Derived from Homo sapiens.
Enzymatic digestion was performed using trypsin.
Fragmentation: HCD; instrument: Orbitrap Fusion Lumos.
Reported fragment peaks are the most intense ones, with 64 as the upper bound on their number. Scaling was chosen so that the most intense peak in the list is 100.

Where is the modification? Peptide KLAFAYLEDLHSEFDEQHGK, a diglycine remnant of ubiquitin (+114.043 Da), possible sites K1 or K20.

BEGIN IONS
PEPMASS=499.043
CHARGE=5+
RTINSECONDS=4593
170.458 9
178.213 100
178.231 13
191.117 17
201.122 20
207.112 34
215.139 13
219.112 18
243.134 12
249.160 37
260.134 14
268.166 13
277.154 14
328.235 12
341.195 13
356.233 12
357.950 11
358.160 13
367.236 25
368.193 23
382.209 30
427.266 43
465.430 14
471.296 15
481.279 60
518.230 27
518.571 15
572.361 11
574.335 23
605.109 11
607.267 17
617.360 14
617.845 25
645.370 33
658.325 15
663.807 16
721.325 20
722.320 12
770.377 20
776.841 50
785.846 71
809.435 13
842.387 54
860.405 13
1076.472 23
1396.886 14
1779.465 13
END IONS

The modified site is K1, giving K[GG]LAFAYLEDLHSEFDEQHGK. b3+ at 427.266, y13++ at 785.846 and y14++ at 842.387 can be matched with the modification on K1, but not with it on K20.

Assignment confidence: confident, 99%
Peak annotations: 341.195 -> y3+, 860.405 -> y7+, 1076.472 -> y9+, 607.267 -> y10++, 663.807 -> y11++, 721.325 -> y12++, 785.846 -> y13++, 842.387 -> y14++, 356.233 -> b2+, 427.266 -> b3+, 574.335 -> b4+, 645.370 -> b5+, 776.841 -> y13-H2O++, 328.235 -> a2+, 358.160 -> internal-LED